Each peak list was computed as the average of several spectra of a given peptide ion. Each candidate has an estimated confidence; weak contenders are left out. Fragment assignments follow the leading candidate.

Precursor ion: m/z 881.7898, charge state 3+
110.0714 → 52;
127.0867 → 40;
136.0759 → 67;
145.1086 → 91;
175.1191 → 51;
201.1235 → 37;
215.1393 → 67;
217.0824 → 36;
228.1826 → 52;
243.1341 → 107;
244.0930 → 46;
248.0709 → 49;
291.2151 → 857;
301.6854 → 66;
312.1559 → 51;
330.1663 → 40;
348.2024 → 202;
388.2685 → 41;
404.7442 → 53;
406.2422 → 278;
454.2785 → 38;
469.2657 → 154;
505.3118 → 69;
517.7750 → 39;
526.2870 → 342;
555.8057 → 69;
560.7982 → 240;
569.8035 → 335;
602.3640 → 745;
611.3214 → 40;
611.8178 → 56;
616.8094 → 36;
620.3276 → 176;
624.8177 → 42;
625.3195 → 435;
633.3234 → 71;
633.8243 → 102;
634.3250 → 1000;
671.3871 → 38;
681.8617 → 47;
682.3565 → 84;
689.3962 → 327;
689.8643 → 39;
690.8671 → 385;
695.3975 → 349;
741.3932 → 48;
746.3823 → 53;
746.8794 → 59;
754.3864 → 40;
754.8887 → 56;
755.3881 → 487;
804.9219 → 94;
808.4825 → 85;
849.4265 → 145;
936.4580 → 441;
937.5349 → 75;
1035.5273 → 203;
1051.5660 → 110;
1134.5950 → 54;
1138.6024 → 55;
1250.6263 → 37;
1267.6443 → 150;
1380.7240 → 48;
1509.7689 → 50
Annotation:
* 291.2151 = y1
* 406.2422 = y2
* 505.3118 = y3
* 602.3640 = y4
* 301.6854 = y4++
* 689.3962 = y5
* 849.4265 = y6
* 936.4580 = y7
* 1035.5273 = y8
* 1134.5950 = y9
* 695.3975 = b3
* 348.2024 = b3++
* 808.4825 = b4
* 404.7442 = b4++
* 469.2657 = b5++
* 1051.5660 = b6
* 526.2870 = b6++
* 1138.6024 = b7
* 569.8035 = b7++
* 1267.6443 = b8
* 634.3250 = b8++
* 1380.7240 = b9
* 690.8671 = b9++
* 1509.7689 = b10
* 755.3881 = b10++
* 804.9219 = b11++
* 671.3871 = y5-H2O
* 517.7750 = b6-NH3++
* 560.7982 = b7-H2O++
* 1250.6263 = b8-NH3
* 625.3195 = b8-H2O++
* 681.8617 = b9-H2O++
* 682.3565 = b9-NH3++
* 746.3823 = b10-H2O++
* 746.8794 = b10-NH3++
* 215.1393 = internal LE-CO
* 217.0824 = internal SE
* 243.1341 = internal LE
* 244.0930 = internal EN
* 248.0709 = internal SC(cam)
* 312.1559 = internal PVD
* 330.1663 = internal SEL
* 136.0759 = immonium Y
* 145.1086 = whole tag
Top candidate: (itraq4)-K(itraq4)YDLENSELEVVSC(cam)SPVDK(itraq4) (high, 99%)
Backbone bonds with an ion: 16 of 18; Order taken from the database: K1-D3

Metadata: Sample: Plasmodium falciparum. For these spectra the fragmentation method was HCD.